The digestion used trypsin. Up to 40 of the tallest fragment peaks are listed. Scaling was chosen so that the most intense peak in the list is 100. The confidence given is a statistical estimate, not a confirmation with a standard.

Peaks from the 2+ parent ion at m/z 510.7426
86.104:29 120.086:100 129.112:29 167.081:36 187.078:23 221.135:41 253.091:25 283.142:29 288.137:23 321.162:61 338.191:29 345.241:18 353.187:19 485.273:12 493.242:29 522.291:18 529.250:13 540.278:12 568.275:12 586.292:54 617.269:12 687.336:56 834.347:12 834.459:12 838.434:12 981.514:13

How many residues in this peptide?
Residues: 8.

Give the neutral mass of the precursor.
Using (m/z − 1.00728) × 2, the mass is 1019.471 Da.

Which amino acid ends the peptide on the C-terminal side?
Arginine [R].

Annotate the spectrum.
338.191 y2 +YR, 586.292 y4 +TF, 687.336 y5 +T, 187.078 b2 +EG, 321.162 y2-17, 568.275 y4-18, 129.112 immonium R

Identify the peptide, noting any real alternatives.
EGFTTFYR (0.99)

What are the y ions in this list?
y2, y4 and y5.

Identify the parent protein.
Lipoprotein (HPATCC43504_00154, A0AAD1DAB6, Helicobacter pylori), residues 112 to 119; the same sequence is also encoded elsewhere (other genes: 29).